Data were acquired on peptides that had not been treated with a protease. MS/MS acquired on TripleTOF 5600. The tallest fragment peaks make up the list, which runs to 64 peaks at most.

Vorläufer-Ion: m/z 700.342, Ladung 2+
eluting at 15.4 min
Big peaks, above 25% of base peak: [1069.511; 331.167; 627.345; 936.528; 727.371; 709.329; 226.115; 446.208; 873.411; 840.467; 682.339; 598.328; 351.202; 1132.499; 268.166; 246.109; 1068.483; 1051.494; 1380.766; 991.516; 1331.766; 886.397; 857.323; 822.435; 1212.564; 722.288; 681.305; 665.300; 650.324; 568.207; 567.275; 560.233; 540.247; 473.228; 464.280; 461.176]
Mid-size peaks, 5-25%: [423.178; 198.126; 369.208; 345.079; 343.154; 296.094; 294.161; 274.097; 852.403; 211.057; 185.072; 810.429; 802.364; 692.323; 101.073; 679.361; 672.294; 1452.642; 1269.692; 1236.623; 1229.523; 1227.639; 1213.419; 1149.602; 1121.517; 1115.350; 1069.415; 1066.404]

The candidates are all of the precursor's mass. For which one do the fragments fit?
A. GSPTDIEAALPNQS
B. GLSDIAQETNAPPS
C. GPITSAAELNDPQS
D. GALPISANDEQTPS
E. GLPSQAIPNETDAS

The answer is C.

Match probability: 99%
Matched peaks:
| m/z | ion |
|---|---|
| 101.07 | immonium Q |
| 268.17 | b3 |
| 331.17 | y3 |
| 351.20 | b4-H2O |
| 369.21 | b4 |
| 446.21 | y4 |
| 560.23 | y5 |
| 598.33 | b7 |
| 709.33 | b8-H2O |
| 727.37 | b8 |
| 802.36 | y7 |
| 822.44 | b9-H2O |
| 840.47 | b9 |
| 873.41 | y8 |
| 1051.49 | b11-H2O |
| 1069.51 | b11 |
| 1132.50 | y11 |
| 1227.64 | y12-H2O |